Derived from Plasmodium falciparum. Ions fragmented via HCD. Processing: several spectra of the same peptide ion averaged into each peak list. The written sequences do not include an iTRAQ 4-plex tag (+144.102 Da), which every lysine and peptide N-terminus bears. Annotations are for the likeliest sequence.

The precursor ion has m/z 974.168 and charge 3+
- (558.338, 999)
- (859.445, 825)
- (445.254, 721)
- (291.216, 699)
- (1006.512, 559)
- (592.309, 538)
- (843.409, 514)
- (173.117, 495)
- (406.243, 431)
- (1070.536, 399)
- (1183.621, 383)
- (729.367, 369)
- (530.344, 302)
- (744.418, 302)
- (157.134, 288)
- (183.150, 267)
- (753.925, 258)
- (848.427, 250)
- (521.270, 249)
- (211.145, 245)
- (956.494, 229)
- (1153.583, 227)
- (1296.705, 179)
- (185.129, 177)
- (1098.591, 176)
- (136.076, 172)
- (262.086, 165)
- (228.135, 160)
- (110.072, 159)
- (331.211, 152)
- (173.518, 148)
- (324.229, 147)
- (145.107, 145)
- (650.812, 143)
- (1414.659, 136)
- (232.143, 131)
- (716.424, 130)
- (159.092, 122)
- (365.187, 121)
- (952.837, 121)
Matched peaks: 558.338 -> b4, 859.445 -> b6, 445.254 -> b3, 291.216 -> y1, 1006.512 -> b7, 592.309 -> y4, 843.409 -> y6, 406.243 -> y2, 1070.536 -> y8, 1183.621 -> y9, 729.367 -> y5, 530.344 -> a4, 744.418 -> b5, 183.150 -> internal PL-CO, 753.925 -> y12^2+, 521.270 -> y3, 211.145 -> internal PL, 956.494 -> y7, 1153.583 -> b8, 1296.705 -> y10, 262.086 -> internal M[Oxidation]N, 228.135 -> internal NL, 110.072 -> H immonium, 331.211 -> b2, 324.229 -> internal PLL, 145.107 -> cleaved tag, 1414.659 -> b10, 232.143 -> b1, 716.424 -> a5, 159.092 -> W immonium, 365.187 -> y5^2+, 952.837 -> parent-CH4SO^3+
Peptide candidates:
1) SVNLWDFFM[Oxidation]NPLLLNINHADDK | 99%
PTMs: oxidation on M9
Formula: C128[13C]6H202N32[15N]2O37S
Backbone bonds with an ion: 19 of 21
Residues whose order the peaks leave open: M9-N10, P11-L12